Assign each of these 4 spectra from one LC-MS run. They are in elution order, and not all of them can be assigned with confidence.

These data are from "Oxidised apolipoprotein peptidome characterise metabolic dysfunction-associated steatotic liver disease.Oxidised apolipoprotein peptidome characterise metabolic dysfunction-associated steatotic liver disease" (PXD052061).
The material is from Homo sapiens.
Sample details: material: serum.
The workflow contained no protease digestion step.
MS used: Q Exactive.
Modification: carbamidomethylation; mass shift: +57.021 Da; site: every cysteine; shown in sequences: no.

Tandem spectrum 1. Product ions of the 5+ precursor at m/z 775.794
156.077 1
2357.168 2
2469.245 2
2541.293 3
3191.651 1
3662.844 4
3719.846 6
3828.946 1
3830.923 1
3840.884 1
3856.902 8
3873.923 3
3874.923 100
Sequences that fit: no reliable match
Precursor neutral mass: 3873.934 Da

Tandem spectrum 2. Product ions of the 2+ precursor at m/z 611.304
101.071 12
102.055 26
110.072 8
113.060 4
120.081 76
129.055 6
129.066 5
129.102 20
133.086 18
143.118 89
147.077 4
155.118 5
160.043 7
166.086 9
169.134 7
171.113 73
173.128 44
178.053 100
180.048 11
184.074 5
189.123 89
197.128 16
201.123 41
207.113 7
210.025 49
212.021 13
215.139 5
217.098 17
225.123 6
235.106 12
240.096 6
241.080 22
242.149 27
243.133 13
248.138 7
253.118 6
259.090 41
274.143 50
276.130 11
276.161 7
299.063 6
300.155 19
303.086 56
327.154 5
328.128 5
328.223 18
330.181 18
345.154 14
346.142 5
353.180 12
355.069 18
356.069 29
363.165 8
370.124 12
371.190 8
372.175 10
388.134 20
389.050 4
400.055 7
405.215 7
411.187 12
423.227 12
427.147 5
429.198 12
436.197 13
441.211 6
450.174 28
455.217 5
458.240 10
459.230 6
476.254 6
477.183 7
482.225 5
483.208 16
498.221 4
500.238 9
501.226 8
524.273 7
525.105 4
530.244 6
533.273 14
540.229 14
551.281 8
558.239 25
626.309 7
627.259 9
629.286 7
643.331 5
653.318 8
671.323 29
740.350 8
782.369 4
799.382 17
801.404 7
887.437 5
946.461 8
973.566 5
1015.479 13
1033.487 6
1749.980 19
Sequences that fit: {"GLEEELQFSLG": "99%"}
Precursor neutral mass: 1220.593 Da
Identified fragments: 189.12 -> y2; 423.23 -> y4; 551.28 -> y5; 171.11 -> b2; 300.16 -> b3; 429.20 -> b4; 558.24 -> b5; 671.32 -> b6; 799.38 -> b7; 1033.49 -> b9; 405.22 -> y4-18; 533.27 -> y5-18; 411.19 -> b4-18; 540.23 -> b5-18; 653.32 -> b6-18; 1015.48 -> b9-18; 143.12 -> a2; 530.24 -> a5; 643.33 -> a6; 345.15 -> int. QFS-18; 353.18 -> int. ELQ-18; 363.17 -> int. QFS; 370.12 -> int. EEE-18; 371.19 -> int. ELQ; 372.18 -> int. LEE; 388.13 -> int. EEE; 500.24 -> int. EELQ; 101.07 -> imm. Q; 102.06 -> imm. E; 120.08 -> imm. F

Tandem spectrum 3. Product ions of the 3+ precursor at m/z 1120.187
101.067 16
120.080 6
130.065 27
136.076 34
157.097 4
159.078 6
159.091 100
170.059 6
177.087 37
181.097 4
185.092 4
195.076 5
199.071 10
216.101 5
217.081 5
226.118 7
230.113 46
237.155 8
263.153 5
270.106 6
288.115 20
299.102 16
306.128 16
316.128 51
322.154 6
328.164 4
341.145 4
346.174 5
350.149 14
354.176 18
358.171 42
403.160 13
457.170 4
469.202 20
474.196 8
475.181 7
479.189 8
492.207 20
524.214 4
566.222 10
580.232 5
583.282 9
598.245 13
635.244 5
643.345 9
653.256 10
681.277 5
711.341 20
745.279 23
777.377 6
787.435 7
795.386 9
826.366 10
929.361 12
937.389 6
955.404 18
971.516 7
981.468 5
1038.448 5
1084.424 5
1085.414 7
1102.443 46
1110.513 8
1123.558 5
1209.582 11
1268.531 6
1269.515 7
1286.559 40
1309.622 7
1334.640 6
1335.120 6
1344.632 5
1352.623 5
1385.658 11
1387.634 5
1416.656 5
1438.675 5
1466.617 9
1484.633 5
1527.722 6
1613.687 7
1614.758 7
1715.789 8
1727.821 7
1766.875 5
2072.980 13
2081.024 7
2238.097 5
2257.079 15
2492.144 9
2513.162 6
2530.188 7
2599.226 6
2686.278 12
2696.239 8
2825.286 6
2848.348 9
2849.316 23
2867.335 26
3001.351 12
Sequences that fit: not identified
Precursor neutral mass: 3357.539 Da

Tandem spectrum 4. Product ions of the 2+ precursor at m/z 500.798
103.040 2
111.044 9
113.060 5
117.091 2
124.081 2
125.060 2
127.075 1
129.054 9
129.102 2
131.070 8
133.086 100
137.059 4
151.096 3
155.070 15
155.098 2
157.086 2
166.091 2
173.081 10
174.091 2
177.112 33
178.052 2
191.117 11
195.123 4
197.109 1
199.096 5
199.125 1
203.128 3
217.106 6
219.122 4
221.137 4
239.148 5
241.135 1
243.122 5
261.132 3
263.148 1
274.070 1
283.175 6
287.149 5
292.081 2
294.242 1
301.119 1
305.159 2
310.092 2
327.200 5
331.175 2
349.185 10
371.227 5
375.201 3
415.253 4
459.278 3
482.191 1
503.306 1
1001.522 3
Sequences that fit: unassigned
Precursor neutral mass: 999.581 Da